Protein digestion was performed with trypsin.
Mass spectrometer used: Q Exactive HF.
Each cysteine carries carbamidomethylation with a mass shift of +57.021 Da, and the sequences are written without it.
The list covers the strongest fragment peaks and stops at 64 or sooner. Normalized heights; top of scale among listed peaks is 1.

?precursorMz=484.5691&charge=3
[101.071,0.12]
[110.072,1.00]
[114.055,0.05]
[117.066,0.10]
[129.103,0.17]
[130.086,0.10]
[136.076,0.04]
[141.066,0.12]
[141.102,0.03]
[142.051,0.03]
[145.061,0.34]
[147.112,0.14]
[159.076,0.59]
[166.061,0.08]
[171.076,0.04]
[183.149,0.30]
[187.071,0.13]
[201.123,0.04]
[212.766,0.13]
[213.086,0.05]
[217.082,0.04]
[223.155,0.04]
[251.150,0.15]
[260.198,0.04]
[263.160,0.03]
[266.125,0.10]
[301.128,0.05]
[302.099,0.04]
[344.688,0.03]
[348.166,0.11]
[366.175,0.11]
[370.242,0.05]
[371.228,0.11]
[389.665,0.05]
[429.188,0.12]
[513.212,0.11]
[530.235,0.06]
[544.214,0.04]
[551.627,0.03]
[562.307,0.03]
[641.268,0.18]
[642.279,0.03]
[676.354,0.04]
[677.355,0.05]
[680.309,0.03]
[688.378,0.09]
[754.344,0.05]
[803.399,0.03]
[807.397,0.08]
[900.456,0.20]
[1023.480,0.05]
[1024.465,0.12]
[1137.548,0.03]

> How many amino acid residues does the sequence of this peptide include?
Number of residues: 12.

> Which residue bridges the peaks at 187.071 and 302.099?
The difference is 115.028, which corresponds to aspartate (D), residue mass 115.027.

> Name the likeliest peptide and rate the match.
DADLHPDYHQIK, probability 99%

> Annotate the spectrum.
- 101.071: Q immonium
- 110.072: H immonium
- 129.103: y1-H2O
- 130.086: y1-NH3
- 136.076: Y immonium
- 147.112: y1
- 159.076: a2
- 187.071: b2
- 213.086: int. PD
- 223.155: int. LH-CO
- 251.150: int. LH
- 260.198: y2
- 263.160: y4 2+
- 266.125: int. HQ
- 301.128: int. YH
- 302.099: b3
- 344.688: y5 2+
- 366.175: int. DLH
- 370.242: y3-H2O
- 371.228: y3-NH3
- 429.188: int. YHQ
- 513.212: int. HPDY
- 544.214: int. DYHQ
- 641.268: int. PDYHQ
- 688.378: y5
- 803.399: y6
- 900.456: y7

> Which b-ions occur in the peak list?
b2 and b3.